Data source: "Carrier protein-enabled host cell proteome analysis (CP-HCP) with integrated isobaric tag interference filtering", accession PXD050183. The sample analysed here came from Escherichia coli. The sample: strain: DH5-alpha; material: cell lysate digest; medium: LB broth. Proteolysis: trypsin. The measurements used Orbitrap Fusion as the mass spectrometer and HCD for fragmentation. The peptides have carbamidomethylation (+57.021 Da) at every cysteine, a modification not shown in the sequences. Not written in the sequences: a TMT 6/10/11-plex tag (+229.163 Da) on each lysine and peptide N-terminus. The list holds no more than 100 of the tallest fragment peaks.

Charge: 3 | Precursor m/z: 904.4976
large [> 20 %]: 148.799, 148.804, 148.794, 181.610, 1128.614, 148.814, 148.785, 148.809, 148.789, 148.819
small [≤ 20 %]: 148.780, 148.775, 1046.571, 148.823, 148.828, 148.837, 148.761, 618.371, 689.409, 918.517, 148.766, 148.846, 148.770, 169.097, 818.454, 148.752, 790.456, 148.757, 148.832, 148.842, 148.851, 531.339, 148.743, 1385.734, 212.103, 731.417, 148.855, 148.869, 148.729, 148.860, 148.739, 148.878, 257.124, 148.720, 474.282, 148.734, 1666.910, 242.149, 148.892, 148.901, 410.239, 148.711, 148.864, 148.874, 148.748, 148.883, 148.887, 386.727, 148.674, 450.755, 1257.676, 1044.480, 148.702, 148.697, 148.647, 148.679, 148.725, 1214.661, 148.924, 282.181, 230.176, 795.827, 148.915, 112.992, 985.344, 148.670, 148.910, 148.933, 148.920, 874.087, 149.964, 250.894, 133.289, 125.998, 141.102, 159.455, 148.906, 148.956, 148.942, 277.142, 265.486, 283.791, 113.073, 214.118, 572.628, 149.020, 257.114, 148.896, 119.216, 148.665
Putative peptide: TSISATQQPAIQQPNVSGTVWIR
ID confidence: likely, 75%
Alternatives: nothing close
Precursor neutral mass: 2710.471 Da
Fragment ions:
450.755 → y8-NH3^2
474.282 → y3
531.339 → b3
618.371 → b4
689.409 → b5
731.417 → y6
790.456 → b6
818.454 → y7
918.517 → b7
1046.571 → b8
1128.614 → y10
1214.661 → b10